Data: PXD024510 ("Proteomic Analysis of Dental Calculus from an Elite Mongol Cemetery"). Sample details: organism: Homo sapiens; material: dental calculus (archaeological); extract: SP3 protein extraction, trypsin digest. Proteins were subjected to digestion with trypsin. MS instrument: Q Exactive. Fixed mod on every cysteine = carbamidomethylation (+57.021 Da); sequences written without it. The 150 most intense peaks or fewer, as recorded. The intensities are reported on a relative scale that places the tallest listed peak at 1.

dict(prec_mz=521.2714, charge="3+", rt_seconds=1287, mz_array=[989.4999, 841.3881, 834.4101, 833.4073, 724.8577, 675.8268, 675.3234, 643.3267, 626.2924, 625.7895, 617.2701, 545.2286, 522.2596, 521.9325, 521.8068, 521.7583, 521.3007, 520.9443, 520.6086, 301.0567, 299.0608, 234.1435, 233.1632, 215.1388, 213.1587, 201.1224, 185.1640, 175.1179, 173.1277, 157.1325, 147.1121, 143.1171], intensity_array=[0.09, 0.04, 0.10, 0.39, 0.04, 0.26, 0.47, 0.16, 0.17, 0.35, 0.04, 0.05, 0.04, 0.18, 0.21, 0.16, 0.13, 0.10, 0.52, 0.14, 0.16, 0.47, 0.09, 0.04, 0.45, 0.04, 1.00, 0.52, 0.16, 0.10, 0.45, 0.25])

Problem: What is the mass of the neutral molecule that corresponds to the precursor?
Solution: The calculation (m/z − 1.00728) × 3 returns 1560.792 Da.

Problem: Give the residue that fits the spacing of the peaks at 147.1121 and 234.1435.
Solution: Delta = 87.0314; match: serine (S) (residue mass 87.0320).

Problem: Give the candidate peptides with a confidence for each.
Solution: IVVNM(ox)GVGEAARDSK (prob. 99%)

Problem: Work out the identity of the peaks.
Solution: 147.1121 is y(1), 185.1640 is a(2), 213.1587 is b(2), 234.1435 is y(2), 625.7895 is y(12)++, 626.2924 is y(12)++ isotope, 643.3267 is y(13)-CH4SO++, 675.3234 is y(13)++, 675.8268 is y(13)++ isotope, 724.8577 is y(14)++, 833.4073 is y(8), 834.4101 is y(8) isotope, 989.4999 is y(10)

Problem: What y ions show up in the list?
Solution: y1, y2, y8, y10, y12, y13 and y14.